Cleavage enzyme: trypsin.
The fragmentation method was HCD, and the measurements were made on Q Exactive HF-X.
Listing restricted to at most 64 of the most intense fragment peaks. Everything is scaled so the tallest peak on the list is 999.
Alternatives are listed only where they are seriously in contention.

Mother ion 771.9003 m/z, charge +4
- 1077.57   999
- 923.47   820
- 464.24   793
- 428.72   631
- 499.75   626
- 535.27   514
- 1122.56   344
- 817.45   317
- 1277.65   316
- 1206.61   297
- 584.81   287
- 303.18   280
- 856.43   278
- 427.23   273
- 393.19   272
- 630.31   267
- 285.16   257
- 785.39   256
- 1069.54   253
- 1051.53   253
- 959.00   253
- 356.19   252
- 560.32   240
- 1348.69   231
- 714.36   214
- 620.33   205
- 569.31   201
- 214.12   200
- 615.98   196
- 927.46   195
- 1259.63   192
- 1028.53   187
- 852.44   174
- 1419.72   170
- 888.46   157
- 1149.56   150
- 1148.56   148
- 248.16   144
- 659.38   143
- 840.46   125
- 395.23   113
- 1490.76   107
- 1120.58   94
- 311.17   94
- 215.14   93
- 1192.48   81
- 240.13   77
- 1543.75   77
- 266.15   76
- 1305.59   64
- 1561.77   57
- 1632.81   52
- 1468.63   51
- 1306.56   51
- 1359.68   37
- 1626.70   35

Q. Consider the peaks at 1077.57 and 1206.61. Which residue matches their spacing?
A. The observed gap, 129.04, agrees with the residue mass of glutamate (E), 129.04.

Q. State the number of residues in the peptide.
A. It has 35 residues.

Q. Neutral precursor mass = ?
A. The m/z less the proton mass (1.00728), all multiplied by 4, is 3083.572 Da.

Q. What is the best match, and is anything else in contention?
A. AGSREAAAAAAAAVAAAAAAAAAAEPYPASGTTKR
How sure: 99%

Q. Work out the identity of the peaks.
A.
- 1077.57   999 y10
- 923.47   820 y20++
- 464.24   793 b11++
- 428.72   631 b10++
- 499.75   626 b12++
- 535.27   514 b13++
- 1122.56   344 ?
- 817.45   317 y8
- 1277.65   316 y12
- 1206.61   297 y11
- 584.81   287 b14++
- 303.18   280 ?
- 856.43   278 b10
- 427.23   273 ?
- 393.19   272 b9++
- 630.31   267 ?
- 285.16   257 int AAAA
- 785.39   256 b9
- 1069.54   253 b13
- 1051.53   253 b13-H2O
- 959.00   253 y21++
- 356.19   252 ?
- 560.32   240 ?
- 1348.69   231 y13
- 714.36   214 b8
- 620.33   205 b15++
- 569.31   201 ?
- 214.12   200 int AAA
- 615.98   196 y20+++
- 927.46   195 b11
- 1259.63   192 y12-H2O
- 1028.53   187 ?
- 852.44   174 y18++
- 1419.72   170 y14
- 888.46   157 ?
- 1149.56   150 ?
- 1148.56   148 ?
- 248.16   144 ?
- 659.38   143 ?
- 840.46   125 ?
- 395.23   113 ?
- 1490.76   107 y15
- 1120.58   94 ?
- 311.17   94 ?
- 215.14   93 ?
- 1192.48   81 ?
- 240.13   77 ?
- 1543.75   77 ?
- 266.15   76 ?
- 1305.59   64 ?
- 1561.77   57 ?
- 1632.81   52 ?
- 1468.63   51 ?
- 1306.56   51 ?
- 1359.68   37 ?
- 1626.70   35 ?

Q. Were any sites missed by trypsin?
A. Missed sites: 2, after R4 and K34.

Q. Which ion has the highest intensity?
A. m/z 1077.57 represents y10, namely the last 10 residues (PYPASGTTKR), charge 1+.

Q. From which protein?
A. RNA demethylase ALKBH5 (Alkbh5, Q3TSG4), residues 25 to 59.